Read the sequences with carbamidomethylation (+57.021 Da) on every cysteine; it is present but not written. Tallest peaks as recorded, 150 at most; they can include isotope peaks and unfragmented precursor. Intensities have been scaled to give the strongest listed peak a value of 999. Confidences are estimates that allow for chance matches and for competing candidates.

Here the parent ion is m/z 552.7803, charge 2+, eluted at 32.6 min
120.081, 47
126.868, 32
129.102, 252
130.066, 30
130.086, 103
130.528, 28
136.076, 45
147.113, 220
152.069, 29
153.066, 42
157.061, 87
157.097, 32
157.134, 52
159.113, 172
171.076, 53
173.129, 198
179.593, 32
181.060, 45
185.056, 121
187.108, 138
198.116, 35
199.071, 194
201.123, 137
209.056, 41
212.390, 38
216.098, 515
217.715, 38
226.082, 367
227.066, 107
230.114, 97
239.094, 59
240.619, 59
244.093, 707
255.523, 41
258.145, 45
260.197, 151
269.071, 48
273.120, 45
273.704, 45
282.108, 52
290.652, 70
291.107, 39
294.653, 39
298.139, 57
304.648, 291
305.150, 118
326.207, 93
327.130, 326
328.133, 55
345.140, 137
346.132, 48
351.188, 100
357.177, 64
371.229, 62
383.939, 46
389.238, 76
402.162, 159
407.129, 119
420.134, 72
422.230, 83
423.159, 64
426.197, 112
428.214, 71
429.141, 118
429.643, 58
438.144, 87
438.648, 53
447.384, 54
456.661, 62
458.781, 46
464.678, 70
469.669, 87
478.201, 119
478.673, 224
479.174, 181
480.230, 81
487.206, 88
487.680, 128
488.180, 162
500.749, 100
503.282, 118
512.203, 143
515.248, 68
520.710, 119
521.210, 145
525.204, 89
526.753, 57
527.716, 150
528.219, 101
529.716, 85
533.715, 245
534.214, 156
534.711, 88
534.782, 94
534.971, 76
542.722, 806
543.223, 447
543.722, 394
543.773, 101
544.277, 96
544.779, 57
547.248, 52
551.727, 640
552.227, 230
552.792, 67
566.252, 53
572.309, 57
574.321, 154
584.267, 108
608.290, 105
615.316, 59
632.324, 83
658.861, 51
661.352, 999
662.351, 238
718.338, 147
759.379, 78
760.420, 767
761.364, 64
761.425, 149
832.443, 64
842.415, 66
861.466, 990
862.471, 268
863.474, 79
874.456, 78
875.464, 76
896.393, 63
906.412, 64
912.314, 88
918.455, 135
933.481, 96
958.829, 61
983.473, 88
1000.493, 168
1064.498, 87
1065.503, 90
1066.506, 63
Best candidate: NETVSANEIK (confidence 99%)
Calculated mass: 1103.5459 Da | Precursor error: +0.2 ppm | Intensity explained: 44% | Bond coverage: 8 of 9 | Precursor neutral mass: 1103.546 Da | Order taken from the database: N1-E2
Annotated peaks: 129.102 = y1-H2O, 130.086 = y1-NH3, 147.113 = y1, 159.113 = int VS-CO, 173.129 = int TV-CO, 187.108 = int VS, 201.123 = int TV, 216.098 = a2, 226.082 = b2-H2O, 227.066 = b2-NH3, 244.093 = b2, 258.145 = int VSA, 260.197 = y2, 273.120 = int SAN, 327.130 = b3-H2O, 328.133 = b3-H2O iso1, 345.140 = b3, 357.177 = int NEI, 371.229 = y3-H2O, 389.238 = y3, 402.162 = int SANE, 422.230 = y8-H2O(2+), 426.197 = b4-H2O, 428.214 = int ANEI, 503.282 = y4, 543.773 = parent-H2O(2+), 544.277 = parent-H2O(2+) iso1, 544.779 = parent-H2O(2+) iso2, 574.321 = y5, 584.267 = b6-H2O, 661.352 = y6, 662.351 = y6 iso1, 760.420 = y7, 761.425 = y7 iso1, 861.466 = y8, 862.471 = y8 iso1, 863.474 = y8 iso2

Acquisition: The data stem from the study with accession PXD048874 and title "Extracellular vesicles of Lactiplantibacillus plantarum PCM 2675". The sample: organism: Lactiplantibacillus plantarum; strain: PCM 2675; material: extracellular vesicles; medium: MRS agar. Proteolysis: trypsin. The mass spectrometer used for acquisition was Q Exactive HF.